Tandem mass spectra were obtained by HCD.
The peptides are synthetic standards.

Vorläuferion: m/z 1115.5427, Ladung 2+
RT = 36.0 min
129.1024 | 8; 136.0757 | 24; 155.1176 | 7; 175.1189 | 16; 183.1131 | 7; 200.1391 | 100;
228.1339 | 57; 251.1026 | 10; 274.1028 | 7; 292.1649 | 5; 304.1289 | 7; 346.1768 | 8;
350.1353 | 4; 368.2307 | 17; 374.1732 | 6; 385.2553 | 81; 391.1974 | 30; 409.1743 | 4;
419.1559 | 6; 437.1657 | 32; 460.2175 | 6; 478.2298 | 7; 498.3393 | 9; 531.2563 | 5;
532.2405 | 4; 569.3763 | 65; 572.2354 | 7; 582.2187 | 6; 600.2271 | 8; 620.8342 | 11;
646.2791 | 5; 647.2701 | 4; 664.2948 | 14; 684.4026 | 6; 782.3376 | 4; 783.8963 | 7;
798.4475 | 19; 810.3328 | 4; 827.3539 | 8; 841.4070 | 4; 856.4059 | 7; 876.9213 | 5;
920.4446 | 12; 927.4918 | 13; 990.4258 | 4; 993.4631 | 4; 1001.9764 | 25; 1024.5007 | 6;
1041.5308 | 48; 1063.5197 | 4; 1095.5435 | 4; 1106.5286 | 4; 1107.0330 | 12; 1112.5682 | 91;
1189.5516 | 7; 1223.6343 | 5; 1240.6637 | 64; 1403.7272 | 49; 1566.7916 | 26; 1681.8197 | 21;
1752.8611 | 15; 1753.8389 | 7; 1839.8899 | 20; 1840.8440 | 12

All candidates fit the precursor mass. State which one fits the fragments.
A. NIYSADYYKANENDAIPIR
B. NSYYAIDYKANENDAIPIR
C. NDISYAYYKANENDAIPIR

(A)

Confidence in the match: high, 99%
Labelled peaks:
175.1189 y(1)
385.2553 y(3)
498.3393 y(4)
569.3763 y(5)
684.4026 y(6)
798.4475 y(7)
927.4918 y(8)
1041.5308 y(9)
1112.5682 y(10)
1240.6637 y(11)
620.8342 y(11) 2+
1403.7272 y(12)
1566.7916 y(13)
783.8963 y(13) 2+
1681.8197 y(14)
841.4070 y(14) 2+
1752.8611 y(15)
1839.8899 y(16)
920.4446 y(16) 2+
1001.9764 y(17) 2+
228.1339 b(2)
391.1974 b(3)
478.2298 b(4)
664.2948 b(6)
827.3539 b(7)
990.4258 b(8)
1189.5516 b(10)
368.2307 y(3)-NH3
1024.5007 y(9)-NH3
1095.5435 y(10)-NH3
1223.6343 y(11)-NH3
993.4631 y(17)-NH3 2+
374.1732 b(3)-NH3
460.2175 b(4)-H2O
531.2563 b(5)-H2O
532.2405 b(5)-NH3
646.2791 b(6)-H2O
647.2701 b(6)-NH3
810.3328 b(7)-NH3
200.1391 a(2)
1106.5286 prec-H2O 2+
1107.0330 prec-NH3 2+
251.1026 YS internal
274.1028 SAD internal
292.1649 YK internal
350.1353 ADY internal
437.1657 YSAD internal
136.0757 Y immonium